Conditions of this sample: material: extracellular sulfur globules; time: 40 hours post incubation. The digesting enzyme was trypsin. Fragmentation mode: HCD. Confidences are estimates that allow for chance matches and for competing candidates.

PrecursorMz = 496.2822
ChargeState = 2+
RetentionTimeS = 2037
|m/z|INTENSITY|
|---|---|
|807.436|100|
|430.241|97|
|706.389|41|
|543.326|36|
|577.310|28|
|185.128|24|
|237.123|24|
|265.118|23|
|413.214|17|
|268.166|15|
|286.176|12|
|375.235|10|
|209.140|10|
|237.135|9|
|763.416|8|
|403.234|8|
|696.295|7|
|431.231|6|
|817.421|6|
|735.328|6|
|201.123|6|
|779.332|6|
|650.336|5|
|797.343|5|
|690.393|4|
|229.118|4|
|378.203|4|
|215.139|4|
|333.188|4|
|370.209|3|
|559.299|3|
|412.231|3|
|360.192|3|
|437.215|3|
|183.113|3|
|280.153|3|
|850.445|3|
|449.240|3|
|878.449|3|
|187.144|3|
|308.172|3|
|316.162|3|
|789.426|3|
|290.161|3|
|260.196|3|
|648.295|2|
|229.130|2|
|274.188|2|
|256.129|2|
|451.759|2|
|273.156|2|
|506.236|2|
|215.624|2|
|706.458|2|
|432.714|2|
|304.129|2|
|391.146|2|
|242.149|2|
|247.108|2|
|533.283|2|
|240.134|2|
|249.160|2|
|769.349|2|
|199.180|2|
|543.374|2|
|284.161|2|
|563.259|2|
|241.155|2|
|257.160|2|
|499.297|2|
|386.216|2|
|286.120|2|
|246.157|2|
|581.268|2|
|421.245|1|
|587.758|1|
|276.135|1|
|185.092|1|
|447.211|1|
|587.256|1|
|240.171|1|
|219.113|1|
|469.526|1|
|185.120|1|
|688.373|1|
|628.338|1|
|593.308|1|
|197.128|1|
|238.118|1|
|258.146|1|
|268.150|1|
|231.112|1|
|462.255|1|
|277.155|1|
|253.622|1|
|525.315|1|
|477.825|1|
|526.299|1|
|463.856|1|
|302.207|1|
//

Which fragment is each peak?
y2 = 246.157, y3 = 333.188, y4 = 430.241, y4++ = 215.624, y5 = 543.326, y6 = 706.389, y7 = 807.436, b2 = 185.128, b3 = 286.176, b4 = 449.240, y2-NH3 = 229.130, y3-NH3 = 316.162, y4-H2O = 412.231, y4-NH3 = 413.214, y5-H2O = 525.315, y5-NH3 = 526.299, y6-H2O = 688.373, y7-H2O = 789.426, y8-H2O++ = 451.759, b3-H2O = 268.166, b4-H2O = 431.231, a4 = 421.245, int. PS = 185.092, int. IT-CO = 187.144, int. IT-H2O = 197.128, int. IT = 215.139, int. TY-CO = 237.123, int. PSA-H2O = 238.118, int. TY-H2O = 247.108, int. YI-CO = 249.160, int. PSA = 256.129, int. TY = 265.118, int. YI = 277.155, int. ITY-H2O = 360.192, int. ITY = 378.203

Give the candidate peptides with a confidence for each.
AITYIPSAR
Probability: 0.99

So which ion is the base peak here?
Identity of m/z 807.436: y7 - the last 7 residues (TYIPSAR), charge 1+.

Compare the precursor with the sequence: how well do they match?
The error is 0.0 ppm relative to the theoretical m/z of 496.2822.

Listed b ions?
b2, b3 and b4.

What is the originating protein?
ABC-type export system, membrane protein (CT0551, Q8KEY1), residues 200 to 208.